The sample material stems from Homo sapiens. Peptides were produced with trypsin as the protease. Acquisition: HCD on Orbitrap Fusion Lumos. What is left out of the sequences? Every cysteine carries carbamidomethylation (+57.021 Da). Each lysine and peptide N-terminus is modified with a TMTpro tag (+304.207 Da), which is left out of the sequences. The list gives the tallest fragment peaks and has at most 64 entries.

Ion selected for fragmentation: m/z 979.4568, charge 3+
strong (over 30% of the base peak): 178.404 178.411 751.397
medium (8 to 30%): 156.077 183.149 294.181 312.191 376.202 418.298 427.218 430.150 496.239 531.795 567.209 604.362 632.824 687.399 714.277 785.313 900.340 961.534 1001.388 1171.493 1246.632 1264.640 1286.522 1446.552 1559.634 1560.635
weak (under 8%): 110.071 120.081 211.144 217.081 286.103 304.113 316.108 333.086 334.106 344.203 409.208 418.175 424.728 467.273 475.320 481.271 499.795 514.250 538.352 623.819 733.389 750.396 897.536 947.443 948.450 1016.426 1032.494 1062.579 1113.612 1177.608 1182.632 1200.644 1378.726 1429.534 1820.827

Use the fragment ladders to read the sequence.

A precursor at m/z 979.4568 with charge 3+ means a neutral mass of 2935.349 Da.

Start at 19.018 (water plus a proton) and follow the y series from the C-terminus:
y1 156.077: +137.059 = H
y2 316.108: +160.031 = C(+57.02)
y3 430.150: +114.042 = N
y4 567.209: +137.059 = H
y5 714.277: +147.068 = F
y6 785.313: +71.036 = A
y7 900.340: +115.027 = D
y8 1001.388: +101.048 = T
y10 1171.493: +170.105 = perhaps A + V, or G + L/I (order unknown)
y11 1286.522: +115.029 = D
y12 1446.552: +160.030 = C(+57.02)
y13 1559.634: +113.082 = L/I
Last y ion to whole peptide (MH+): 1376.72 = a stretch that the mass alone does not identify

The b series is read from the N-terminus and starts from a proton (1.007):
b1 418.298: +417.291 = L/I with the terminal +304.21
b2 475.320: +57.022 = G
b3 604.362: +129.042 = E
b4 751.397: +147.035 = M(+15.99)
b6 961.534: +210.137 = perhaps L/I + P (order unknown)
b7 1062.579: +101.045 = T
b8 1177.608: +115.029 = D
b9 1264.640: +87.032 = S

Given the precursor mass, the b ion at 1264.640 and the y ion at 1559.634 break bonds that are 113.09 apart: L/I

Putting the steps together: LGEM[+15.9949](210.137 Da)TDSLLCD(170.105 Da)TDAFHNCH. This is not a full sequence. L stands for leucine or isoleucine, which have the same mass.

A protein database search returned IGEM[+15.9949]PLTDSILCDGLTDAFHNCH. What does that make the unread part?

210.137 = PL (calculated 210.137)
170.105 = GL (calculated 170.106)
Its calculated mass is 2935.348 Da, and the precursor gives 2935.349.

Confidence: high
Peak assignments: 110.071 [H immonium]; 120.081 [F immonium]; 156.077 [y1]; 183.149 [internal PL-CO]; 211.144 [internal PL]; 217.081 [internal TD]; 286.103 [internal TDS-H2O]; 294.181 [internal PLT-H2O]; 304.113 [internal TDS]; 312.191 [internal PLT]; 316.108 [y2]; 333.086 [internal CDG]; 334.106 [internal GEM[+15.9949]]; 418.298 [b1]; 427.218 [internal PLTD]; 430.150 [y3]; 475.320 [b2]; 514.250 [internal PLTDS]; 567.209 [y4]; 604.362 [b3]; 687.399 [b4-CH4SO]; 714.277 [y5]; 733.389 [b4-H2O]; 751.397 [b4]; 785.313 [y6]; 897.536 [b6-CH4SO]; 900.340 [y7]; 961.534 [b6]; 1001.388 [y8]; 1062.579 [b7]; 1113.612 [b8-CH4SO]; 1171.493 [y10]; 1177.608 [b8]; 1200.644 [b9-CH4SO]; 1246.632 [b9-H2O]; 1264.640 [b9]; 1286.522 [y11]; 1429.534 [y12-NH3]; 1446.552 [y12]; 1559.634 [y13]; 1560.635 [y13 iso1]